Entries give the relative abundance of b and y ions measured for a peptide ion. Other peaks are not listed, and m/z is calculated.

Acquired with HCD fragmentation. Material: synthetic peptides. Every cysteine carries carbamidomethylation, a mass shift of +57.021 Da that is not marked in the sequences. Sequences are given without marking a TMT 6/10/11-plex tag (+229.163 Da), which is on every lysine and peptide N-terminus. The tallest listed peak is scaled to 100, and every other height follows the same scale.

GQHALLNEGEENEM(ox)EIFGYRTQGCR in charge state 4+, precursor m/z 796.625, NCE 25
276.66	32	b_3++
312.18	85	b_4++
368.72	100	b_5++
425.26	72	b_6++
482.28	47	b_7++
546.80	79	b_8++
552.31	12	b_3
572.77	4	y_9++
575.31	11	b_9++
623.35	12	b_4
639.84	23	b_10++
704.36	23	b_11++
736.43	14	b_5
761.38	24	b_12++
767.35	14	y_12++
779.00	6	y_19+++
816.69	8	y_20+++
825.90	6	b_13++
831.87	8	y_13++
849.51	12	b_6
854.38	7	y_21+++
888.89	22	y_14++
953.41	27	y_15++
1017.94	13	y_16++
1046.45	93	y_17++
1110.97	45	y_18++
1167.99	95	y_19++
1224.53	43	y_20++
1281.07	16	y_21++

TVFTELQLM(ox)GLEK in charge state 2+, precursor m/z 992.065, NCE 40
331.22	100	b_1
376.28	85	y_1
430.29	81	b_2
505.32	34	y_2
577.35	50	b_3
618.40	11	y_3
675.42	37	y_4
678.40	32	b_4
807.45	79	b_5
920.53	40	b_6
1048.59	37	b_7
1161.67	10	b_8

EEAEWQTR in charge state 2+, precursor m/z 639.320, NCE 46
175.12	46	y_1
276.17	13	y_2
359.21	31	b_1
404.23	6	y_3
488.26	70	b_2
559.29	59	b_3
590.30	29	y_4
688.34	100	b_4
719.35	4	y_5
790.38	14	y_6
874.41	9	b_5
919.43	9	y_7
1002.47	3	b_6

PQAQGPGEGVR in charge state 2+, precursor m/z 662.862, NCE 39
175.12	90	y_1
331.21	74	y_3
455.28	38	b_2
526.32	34	b_3
614.33	15	y_6
654.38	100	b_4
671.35	31	y_7
711.40	54	b_5
799.41	15	y_8
865.47	13	b_7
870.44	26	y_9
994.52	36	b_8
998.50	12	y_10
1051.54	29	b_9
1150.61	24	b_10

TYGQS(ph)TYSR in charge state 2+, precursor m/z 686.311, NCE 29
175.12	87	y_1
262.15	33	y_2
331.22	49	b_1
425.21	56	y_3
494.28	29	b_2
526.26	100	y_4
679.36	31	b_4
1041.40	15	y_8

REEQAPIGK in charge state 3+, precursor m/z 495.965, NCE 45
193.64	8	b_1++
258.16	10	b_2++
322.68	45	b_3++
376.28	89	y_1
386.27	12	b_1
386.71	33	b_4++
422.23	12	b_5++
433.30	100	y_2
470.76	10	b_6++
515.31	4	b_2
546.38	36	y_3
643.43	20	y_4
644.36	30	b_3
714.47	4	y_5
772.42	20	b_4
843.45	9	b_5

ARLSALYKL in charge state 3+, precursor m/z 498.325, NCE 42
132.10	9	y_1
229.16	42	b_2++
285.70	3	b_3++
301.21	10	b_1
329.22	13	b_4++
364.73	20	b_5++
421.28	28	b_6++
457.31	7	b_2
489.36	97	y_2
502.81	17	b_7++
652.42	100	y_3
657.42	7	b_4
681.44	5	b_8++
728.46	16	b_5
765.51	33	y_4
836.54	22	y_5
841.55	34	b_6
923.58	8	y_6
1004.61	18	b_7
1036.66	5	y_7

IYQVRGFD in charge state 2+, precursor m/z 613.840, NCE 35
134.04	2	y_1
281.11	12	y_2
343.25	100	b_1
445.28	55	b_5++
473.79	25	b_6++
494.24	8	y_4
506.32	37	b_2
547.32	29	b_7++
593.30	8	y_5
634.38	79	b_3
721.36	8	y_6
733.44	31	b_4
884.43	48	y_7

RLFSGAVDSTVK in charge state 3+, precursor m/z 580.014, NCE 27
238.18	1	y_2++
288.70	3	y_3++
323.72	2	b_3++
332.22	2	y_4++
367.23	2	b_4++
376.28	37	y_1
395.74	2	b_5++
431.26	4	b_6++
475.34	25	y_2
480.80	30	b_7++
538.31	100	b_8++
576.39	7	y_3
581.82	13	b_9++
632.35	16	b_10++
663.42	27	y_4
681.88	7	b_11++
778.45	9	y_5
861.51	2	b_6
960.58	2	b_7
1075.61	1	b_8

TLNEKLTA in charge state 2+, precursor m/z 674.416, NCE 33
191.10	3	y_2
331.22	40	b_1
444.30	22	b_2
522.83	57	b_5++
558.34	13	b_3
579.37	100	b_6++
629.89	99	b_7++
661.44	30	y_4
687.39	28	b_4
790.49	13	y_5
904.53	26	y_6
1017.61	34	y_7

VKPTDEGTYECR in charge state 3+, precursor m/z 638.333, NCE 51
175.12	90	y_1
314.13	35	y_4++
329.24	69	b_1
335.15	100	y_2
343.75	23	b_2++
442.80	5	b_4++
464.19	12	y_3
500.32	70	b_5++
564.84	18	b_6++
593.35	19	b_7++
627.26	13	y_4
643.87	3	b_8++
686.50	9	b_2
728.30	6	y_5
785.32	27	y_6
914.37	37	y_7
999.62	4	b_5
1029.39	6	y_8
1128.67	2	b_6
1130.44	4	y_9
1227.49	10	y_10

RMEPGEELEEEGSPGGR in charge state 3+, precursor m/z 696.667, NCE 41
175.12	63	y_1
193.61	10	y_4++
193.64	47	b_1++
232.14	10	y_2
259.16	6	b_2++
289.16	22	y_3
323.68	37	b_3++
372.21	12	b_4++
386.21	73	y_4
386.27	37	b_1
400.72	20	b_5++
465.24	46	b_6++
473.25	10	y_5
517.31	9	b_2
529.76	33	b_7++
530.27	100	y_6
586.30	9	b_8++
646.35	32	b_3
650.82	4	b_9++
659.31	28	y_7
788.35	20	y_8
800.43	11	b_5
917.40	10	y_9
929.47	26	b_6
1058.51	14	b_7

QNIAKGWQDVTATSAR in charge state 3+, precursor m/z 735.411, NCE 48
175.12	100	y_1
246.16	17	y_2
333.19	14	y_3
358.23	76	b_1
434.24	12	y_4
472.27	94	b_2
505.27	13	y_5
507.33	18	b_5++
535.84	14	b_6++
585.36	33	b_3
606.32	11	y_6
628.88	8	b_7++
656.39	24	b_4
692.91	3	b_8++
705.39	42	y_7
750.42	28	b_9++
820.42	8	y_8
948.47	3	y_9
1134.55	2	y_10
1191.58	5	y_11

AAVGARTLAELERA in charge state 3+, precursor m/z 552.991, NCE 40
246.16	30	y_2
301.21	23	b_1
372.24	45	b_2
375.20	7	y_3
378.24	30	b_6++
428.76	5	b_7++
471.31	40	b_3
485.31	9	b_8++
488.28	33	y_4
520.82	30	b_9++
528.33	42	b_4
585.35	100	b_10++
593.83	5	y_11++
599.37	20	b_5
617.33	33	y_5
641.89	29	b_11++
643.36	10	y_12++
678.88	15	y_13++
688.36	48	y_6
706.41	34	b_12++
801.45	22	y_7
902.49	22	y_8